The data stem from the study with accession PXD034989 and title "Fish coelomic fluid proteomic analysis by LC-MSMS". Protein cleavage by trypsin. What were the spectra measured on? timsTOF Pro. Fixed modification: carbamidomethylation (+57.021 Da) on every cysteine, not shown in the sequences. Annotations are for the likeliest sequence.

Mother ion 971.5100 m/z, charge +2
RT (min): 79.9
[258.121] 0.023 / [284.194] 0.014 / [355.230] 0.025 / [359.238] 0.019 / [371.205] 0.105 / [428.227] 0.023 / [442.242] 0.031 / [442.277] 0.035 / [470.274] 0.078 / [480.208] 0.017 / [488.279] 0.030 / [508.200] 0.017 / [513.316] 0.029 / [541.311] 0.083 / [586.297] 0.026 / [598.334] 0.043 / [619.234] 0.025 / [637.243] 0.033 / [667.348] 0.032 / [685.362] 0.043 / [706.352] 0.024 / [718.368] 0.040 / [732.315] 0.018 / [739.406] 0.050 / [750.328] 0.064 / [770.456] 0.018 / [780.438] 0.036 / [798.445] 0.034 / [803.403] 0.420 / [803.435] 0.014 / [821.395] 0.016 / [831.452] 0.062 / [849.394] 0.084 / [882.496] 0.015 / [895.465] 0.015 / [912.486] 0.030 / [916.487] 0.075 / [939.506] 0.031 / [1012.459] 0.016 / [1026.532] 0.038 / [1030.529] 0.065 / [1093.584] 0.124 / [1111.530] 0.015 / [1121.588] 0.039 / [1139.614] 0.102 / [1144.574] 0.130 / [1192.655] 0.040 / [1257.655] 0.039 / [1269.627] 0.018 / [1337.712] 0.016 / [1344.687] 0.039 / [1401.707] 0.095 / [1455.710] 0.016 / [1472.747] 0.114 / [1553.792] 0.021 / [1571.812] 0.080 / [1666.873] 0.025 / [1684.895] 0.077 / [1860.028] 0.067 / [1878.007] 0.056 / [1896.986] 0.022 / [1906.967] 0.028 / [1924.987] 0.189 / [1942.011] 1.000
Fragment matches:
258.121,b2
284.194,internal-ALV
355.230,internal-ALVA
359.238,y3
371.205,b3
442.277,a4
470.274,b4
488.279,y4
513.316,a5
541.311,b5
598.334,b6
667.348,b7-H2O
685.362,b7
706.352,y6
739.406,y7-CH4SO
770.456,a8
780.438,b8-H2O
798.445,b8
803.403,y7
895.465,b9-NH3
912.486,b9
916.487,y8
939.506,prec-CH4SO^2+
1026.532,b10
1030.529,y9
1139.614,b11
1144.574,y10
1257.655,y11
1337.712,y13-CH4SO
1344.687,y12
1401.707,y13
1455.710,y14-NH3
1472.747,y14
1553.792,y15-H2O
1571.812,y15
1666.873,y16-H2O
1684.895,y16
1942.011,prec
ID: WALVAGSLNNLPAM(+15.99)EALR (0.99)
Modified residues: oxidation on M14 | Elemental formula: C86H140N24O25S | Monoisotopic mass: 1941.0142 Da | Error: -4.5 ppm | Intensity explained: 74% | Bond coverage: 13 of 17 | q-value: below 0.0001 | Protein: Apolipoprotein M (A0A8D0AUR3) | Residues: 42-59 | Measured neutral mass: 1941.005 Da
Looks chimeric with: TGGEYELVYVLNQDTIK/2 at m/z 971.49, with b5 508.200, b6 637.243, y6 718.368, b7 750.328, y7 831.452, b8 849.394, b9 1012.459, y9 1093.584, b10 1111.530, y10 1192.655